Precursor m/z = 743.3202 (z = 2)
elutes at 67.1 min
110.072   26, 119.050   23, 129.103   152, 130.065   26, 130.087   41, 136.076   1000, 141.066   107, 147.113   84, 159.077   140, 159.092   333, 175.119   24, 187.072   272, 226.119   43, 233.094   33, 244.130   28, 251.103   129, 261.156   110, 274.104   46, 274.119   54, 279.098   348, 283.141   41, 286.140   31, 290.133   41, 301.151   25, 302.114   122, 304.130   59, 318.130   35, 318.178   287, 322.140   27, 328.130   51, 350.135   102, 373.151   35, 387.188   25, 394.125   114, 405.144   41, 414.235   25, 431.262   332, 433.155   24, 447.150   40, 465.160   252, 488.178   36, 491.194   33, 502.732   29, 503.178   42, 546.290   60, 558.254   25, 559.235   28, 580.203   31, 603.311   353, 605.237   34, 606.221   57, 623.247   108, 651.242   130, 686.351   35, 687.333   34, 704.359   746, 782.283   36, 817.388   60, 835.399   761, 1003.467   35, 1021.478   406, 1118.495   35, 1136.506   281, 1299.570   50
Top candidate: ADYDWMTGDLGNK - confident
Molecular formula: C64H92N16O23S
Theoretical neutral mass: 1484.6242 Da
Share of listed intensity explained: 92%
Source protein: Exocyst complex component 6B (EXOC6B, Q9Y2D4)
Protein positions: 625-637
Species: Homo sapiens
Order taken from the database: A1-D2
Ions assigned: 129.103 -> y1-H2O+, 130.087 -> y1-NH3+, 136.076 -> imm Y, 147.113 -> y1+, 159.077 -> a2+, 159.092 -> imm W, 187.072 -> b2+, 233.094 -> internal MT, 244.130 -> y2-NH3+, 251.103 -> internal DY-CO, 261.156 -> y2+, 274.104 -> internal TGD, 274.119 -> internal DW-CO, 279.098 -> internal DY, 286.140 -> internal GDL, 290.133 -> internal WM-CO, 301.151 -> y3-NH3+, 302.114 -> internal DW, 318.130 -> internal WM, 318.178 -> y3+, 322.140 -> a3+, 350.135 -> b3+, 387.188 -> internal TGDL, 394.125 -> internal DYD, 405.144 -> internal MTGD, 414.235 -> y4-NH3+, 431.262 -> y4+, 433.155 -> internal DWM, 447.150 -> b4-H2O+, 465.160 -> b4+, 502.732 -> y9-NH3++, 546.290 -> y5+, 580.203 -> internal DYDW, 603.311 -> y6+, 623.247 -> a5+, 651.242 -> b5+, 686.351 -> y7-H2O+, 687.333 -> y7-NH3+, 704.359 -> y7+, 782.283 -> b6+, 817.388 -> y8-H2O+, 835.399 -> y8+, 1003.467 -> y9-H2O+, 1021.478 -> y9+, 1118.495 -> y10-H2O+, 1136.506 -> y10+, 1299.570 -> y11+

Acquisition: The sample was obtained from Homo sapiens. The sample: material: bladder tissue; method: LC-MS/MS, Q Exactive HF. Precursor fragmentation: HCD.